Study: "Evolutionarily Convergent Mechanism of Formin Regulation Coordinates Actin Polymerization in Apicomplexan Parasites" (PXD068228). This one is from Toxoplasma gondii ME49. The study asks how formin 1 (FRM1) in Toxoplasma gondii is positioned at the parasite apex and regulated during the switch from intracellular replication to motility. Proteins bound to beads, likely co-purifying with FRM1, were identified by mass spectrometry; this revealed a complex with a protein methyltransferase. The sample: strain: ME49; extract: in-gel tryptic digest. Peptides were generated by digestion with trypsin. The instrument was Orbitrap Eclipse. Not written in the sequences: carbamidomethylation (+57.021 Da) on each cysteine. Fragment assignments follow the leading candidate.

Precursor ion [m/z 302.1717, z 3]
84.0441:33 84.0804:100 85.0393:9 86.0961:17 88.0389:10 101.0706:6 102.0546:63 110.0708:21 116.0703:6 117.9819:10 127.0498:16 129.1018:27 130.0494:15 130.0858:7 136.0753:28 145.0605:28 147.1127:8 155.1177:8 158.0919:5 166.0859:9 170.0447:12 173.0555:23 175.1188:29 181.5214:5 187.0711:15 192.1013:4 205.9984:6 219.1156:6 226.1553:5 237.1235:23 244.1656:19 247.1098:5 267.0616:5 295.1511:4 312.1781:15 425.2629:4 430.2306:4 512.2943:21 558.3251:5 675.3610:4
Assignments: 175.1188 [y1] | 312.1781 [y2] | 425.2629 [y3] | 512.2943 [y4] | 675.3610 [y5] | 158.0919 [y1-NH3] | 295.1511 [y2-NH3] | 84.0804 [imm. K-NH3] | 86.0961 [imm. L/I] | 110.0708 [imm. H] | 136.0753 [imm. Y]
Call: KTYSIHR
Confidence: almost certain, 99%
Also possible: none
Modifications: none
Formula: C40H65N13O11
Explained intensity: 39%
Cleavages seen: 5 of 6
Source protein: ATP synthase subunit beta (ATPB, A0A125YYY5)
Protein positions: 183-189
Observed mass: 903.493 Da
Residues the ladder does not order: K1-T2